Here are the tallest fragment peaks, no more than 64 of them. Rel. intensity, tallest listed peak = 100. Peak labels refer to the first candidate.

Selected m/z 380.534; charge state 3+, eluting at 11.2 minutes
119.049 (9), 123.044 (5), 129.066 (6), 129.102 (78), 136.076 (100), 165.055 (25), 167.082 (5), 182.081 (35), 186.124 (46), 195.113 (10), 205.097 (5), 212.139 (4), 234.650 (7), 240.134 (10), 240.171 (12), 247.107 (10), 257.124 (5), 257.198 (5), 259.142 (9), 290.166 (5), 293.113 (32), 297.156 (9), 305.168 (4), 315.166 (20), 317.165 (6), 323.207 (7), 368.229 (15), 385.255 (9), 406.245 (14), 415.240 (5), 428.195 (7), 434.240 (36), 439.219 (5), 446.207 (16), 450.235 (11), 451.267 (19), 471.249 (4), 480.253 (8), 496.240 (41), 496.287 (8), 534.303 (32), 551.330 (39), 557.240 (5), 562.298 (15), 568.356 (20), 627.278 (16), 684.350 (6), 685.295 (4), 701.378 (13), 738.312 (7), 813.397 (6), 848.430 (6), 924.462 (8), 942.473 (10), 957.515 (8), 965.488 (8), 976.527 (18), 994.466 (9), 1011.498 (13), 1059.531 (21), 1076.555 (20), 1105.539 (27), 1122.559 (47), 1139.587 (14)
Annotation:
182.081 → y1
439.219 → y3
496.240 → y4
627.278 → y5
1011.498 → y8
257.198 → b2
129.102 → b2++
385.255 → b3
701.378 → b6
415.240 → b7++
293.113 → y2-H2O
738.312 → y6-NH3
994.466 → y8-NH3
240.171 → b2-NH3
368.229 → b3-NH3
496.287 → b4-NH3
684.350 → b6-NH3
471.249 → b8-NH3++
1139.587 → prec
297.156 → internal GKE-H2O
315.166 → internal GKE
317.165 → internal MGK
446.207 → internal MGKE
136.076 → imm. Y
Ranking:
1. KKQQMGKEY - 99%
Modifications: none
Chemical formula: C49H82N14O15S
Calculated mass: 1138.5805 Da
Share of listed intensity explained: 46%
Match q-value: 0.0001
Measured neutral mass: 1138.580 Da
Order not shown by the fragments: none

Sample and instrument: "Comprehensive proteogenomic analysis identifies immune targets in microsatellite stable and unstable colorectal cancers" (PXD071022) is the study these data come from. Derived from Homo sapiens. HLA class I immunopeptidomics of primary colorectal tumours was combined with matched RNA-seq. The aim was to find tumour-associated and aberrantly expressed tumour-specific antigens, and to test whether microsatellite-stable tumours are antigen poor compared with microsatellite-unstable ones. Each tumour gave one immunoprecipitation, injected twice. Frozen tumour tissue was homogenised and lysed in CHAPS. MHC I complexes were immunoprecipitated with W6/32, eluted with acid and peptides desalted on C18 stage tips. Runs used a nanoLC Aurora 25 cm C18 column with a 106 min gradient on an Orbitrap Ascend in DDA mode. Recorded for this sample: material: primary tumor tissue (colon); clinical group: colorectal adenocarcinoma; extract: HLA class I peptides (W6/32 immunoprecipitation). There was no protease digestion in this experiment. MS instrument: Orbitrap Ascend.